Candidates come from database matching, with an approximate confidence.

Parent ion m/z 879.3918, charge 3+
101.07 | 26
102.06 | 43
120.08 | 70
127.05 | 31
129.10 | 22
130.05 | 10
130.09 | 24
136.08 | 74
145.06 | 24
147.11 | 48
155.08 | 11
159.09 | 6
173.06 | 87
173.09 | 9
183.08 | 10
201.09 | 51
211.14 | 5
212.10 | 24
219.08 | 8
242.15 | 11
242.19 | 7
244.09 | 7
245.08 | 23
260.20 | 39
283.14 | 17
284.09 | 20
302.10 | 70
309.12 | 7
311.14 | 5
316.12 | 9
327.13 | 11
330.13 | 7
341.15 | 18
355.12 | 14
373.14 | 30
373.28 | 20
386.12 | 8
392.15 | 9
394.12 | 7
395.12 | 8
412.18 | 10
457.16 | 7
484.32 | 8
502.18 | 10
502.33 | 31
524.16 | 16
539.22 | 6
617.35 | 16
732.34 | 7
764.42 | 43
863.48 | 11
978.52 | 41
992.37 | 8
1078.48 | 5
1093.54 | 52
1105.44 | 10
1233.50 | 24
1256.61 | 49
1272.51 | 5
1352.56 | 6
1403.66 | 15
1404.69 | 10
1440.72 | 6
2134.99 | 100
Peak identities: y1 147.11 | y2 260.20 | y3 373.28 | y4 502.33 | y5 617.35 | y6 764.42 | y7 863.48 | y8 978.52 | y9 1093.54 | y10 1256.61 | y11 1403.66 | y18 2134.99 | b2 173.06 | b3 302.10 | b4 373.14 | b5 502.18 | b10 992.37 | b11 1105.44 | b12 1233.50 | y1-H2O 129.10 | y1-NH3 130.09 | y2-H2O 242.19 | y4-H2O 484.32 | b3-H2O 284.09 | b4-H2O 355.12 | a2 145.06 | internal EA-CO 173.09 | internal EA-H2O 183.08 | internal EA 201.09 | internal PN 212.10 | internal LQ 242.15 | internal DE 245.08 | internal FY-CO 283.14 | internal FY 311.14 | internal DEA 316.12 | internal EAE 330.13 | internal EPN 341.15 | internal FDE 392.15 | internal YDD 394.12 | internal AEPN 412.18 | imm. Q 101.07 | imm. E 102.06 | imm. F 120.08 | imm. Y 136.08
Proposed sequence: GDEAEPNEAGLQFYDDVFDELLK plus a sodium ion in place of a proton (+21.982 Da), site not determined
Assignment confidence: probable, 90%
Protein: Aryl-phospho-beta-D-glucosidase BglA (bglA, P42973)
Residues: 97-119
Taxon: Bacillus subtilis
Measured neutral mass: 2635.154 Da

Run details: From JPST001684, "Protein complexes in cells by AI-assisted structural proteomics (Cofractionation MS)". The sample material stems from Bacillus subtilis subsp. subtilis str. 168. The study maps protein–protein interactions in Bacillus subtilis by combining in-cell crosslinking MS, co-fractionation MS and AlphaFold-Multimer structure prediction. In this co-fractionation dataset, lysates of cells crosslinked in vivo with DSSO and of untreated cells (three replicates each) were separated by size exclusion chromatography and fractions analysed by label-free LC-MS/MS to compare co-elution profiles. Conditions of this sample: strain: 168. Digest: trypsin. Note that the instrument was Q Exactive.